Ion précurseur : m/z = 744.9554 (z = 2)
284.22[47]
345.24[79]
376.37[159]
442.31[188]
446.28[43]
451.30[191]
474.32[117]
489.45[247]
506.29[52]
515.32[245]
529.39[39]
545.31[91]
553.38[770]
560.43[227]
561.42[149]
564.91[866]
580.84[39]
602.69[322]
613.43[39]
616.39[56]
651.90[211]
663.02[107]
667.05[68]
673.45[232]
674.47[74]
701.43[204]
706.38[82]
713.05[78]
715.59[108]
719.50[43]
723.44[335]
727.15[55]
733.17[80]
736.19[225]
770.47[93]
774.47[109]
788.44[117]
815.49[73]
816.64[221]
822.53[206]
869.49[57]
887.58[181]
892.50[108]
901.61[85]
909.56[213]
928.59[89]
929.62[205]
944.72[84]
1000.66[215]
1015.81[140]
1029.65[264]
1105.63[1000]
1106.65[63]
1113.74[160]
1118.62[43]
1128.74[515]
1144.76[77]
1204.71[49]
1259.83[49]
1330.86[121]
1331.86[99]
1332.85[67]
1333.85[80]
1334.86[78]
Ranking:
1. (+229.16)-DEAQTLILK(+229.16) [very strong]
Mass error: -0.2 ppm; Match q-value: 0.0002; Protein's organism: Homo sapiens; Measured neutral mass: 1487.896 Da
Peak assignments:
376.37	y1
489.45	y2
602.69	y3
715.59	y4
816.64	y5
944.72	y6
1015.81	y7
1144.76	y8
345.24	b1
474.32	b2
545.31	b3
673.45	b4
774.47	b5
887.58	b6
1000.66	b7
1113.74	b8
869.49	b6-H2O
446.28	a2
736.19	parent-H2O^2
674.47	b4 isotope

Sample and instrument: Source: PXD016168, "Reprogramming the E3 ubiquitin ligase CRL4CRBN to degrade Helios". Organism: Homo sapiens. Sample conditions: run type: fraction series; strain: Jurkat; material: cells; health: T-cell acute lymphoblastic leukemia cell line; time: 4 hours; tmt channels: vehicle (DMSO) x3, ALV1 1 µM, ALV2 1 µM; fraction: 16. Protein digestion was performed with trypsin. The measurements used Orbitrap Fusion Lumos as the mass spectrometer and CID for fragmentation. Fragment tolerance: 0.5 m/z.